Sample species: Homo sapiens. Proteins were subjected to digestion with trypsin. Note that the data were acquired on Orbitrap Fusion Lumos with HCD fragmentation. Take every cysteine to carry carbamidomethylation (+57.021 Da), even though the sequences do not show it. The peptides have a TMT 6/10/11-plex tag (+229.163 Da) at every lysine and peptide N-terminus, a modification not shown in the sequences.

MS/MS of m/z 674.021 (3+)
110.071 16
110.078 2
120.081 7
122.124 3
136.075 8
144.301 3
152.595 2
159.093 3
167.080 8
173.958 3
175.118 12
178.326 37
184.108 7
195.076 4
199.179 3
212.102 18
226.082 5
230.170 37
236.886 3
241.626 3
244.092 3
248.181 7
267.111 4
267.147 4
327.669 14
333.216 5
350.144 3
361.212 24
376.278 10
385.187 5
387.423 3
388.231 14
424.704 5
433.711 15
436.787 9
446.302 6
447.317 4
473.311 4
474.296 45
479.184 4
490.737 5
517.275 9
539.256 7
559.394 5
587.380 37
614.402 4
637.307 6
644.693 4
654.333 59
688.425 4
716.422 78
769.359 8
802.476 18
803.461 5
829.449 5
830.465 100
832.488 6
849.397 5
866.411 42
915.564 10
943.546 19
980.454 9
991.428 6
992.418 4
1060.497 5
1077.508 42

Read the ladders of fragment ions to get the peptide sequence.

From precursor m/z 674.021 and charge 3+, the neutral mass comes to 2019.041 Da.

Beginning at water plus a proton (19.018), read the y ions from the C-terminus:
y1 175.118: +156.100 = R
y3 388.231: +213.113 = a gap that may be G + R, or N + V (this step gives no order)
y4 517.275: +129.044 = E
y5 654.333: +137.058 = H
y6 769.359: +115.026 = D
y7 866.411: +97.052 = P
y8 980.454: +114.043 = N
y9 1077.508: +97.054 = P
Delta (MH+ - last y): 942.54 = a gap that this step does not resolve

Take a proton (1.007) as the start and read the b series from the N-terminus:
b1 361.212: +360.205 = M with the terminal +229.16
b2 474.296: +113.084 = L/I
b3 587.380: +113.084 = L/I
b4 716.422: +129.042 = E
b5 830.465: +114.043 = N
b6 943.546: +113.081 = L/I

Sequence with mass gaps: MLLENLPNPDHE<213.113>R. Leu and Ile weigh the same, so both are written L.

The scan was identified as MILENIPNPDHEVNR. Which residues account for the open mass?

213.113 Da is VN, whose residues add up to 213.111.
Calculated mass 2019.041 Da; observed 2019.041 Da.

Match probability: 0.99
Assigned peaks: 830.465 is b5, 716.422 is b4, 654.333 is y5, 474.296 is b2, 866.411 is y7, 1077.508 is y9, 587.380 is b3, 230.170 is intact tag, 361.212 is b1, 943.546 is b6, 212.102 is int. PN, 110.071 is immonium H, 433.711 is y7++, 388.231 is y3, 327.669 is y5++, 175.118 is y1, 980.454 is y8, 517.275 is y4, 769.359 is y6, 184.108 is int. PN-CO, 539.256 is y9++, 637.307 is y5-NH3, 446.302 is a2, 424.704 is y7-H2O++, 333.216 is a1, 226.082 is int. EN-H2O, 385.187 is y6++, 490.737 is y8++, 267.111 is int. HE, 688.425 is a4, 350.144 is int. PDH, 244.092 is int. EN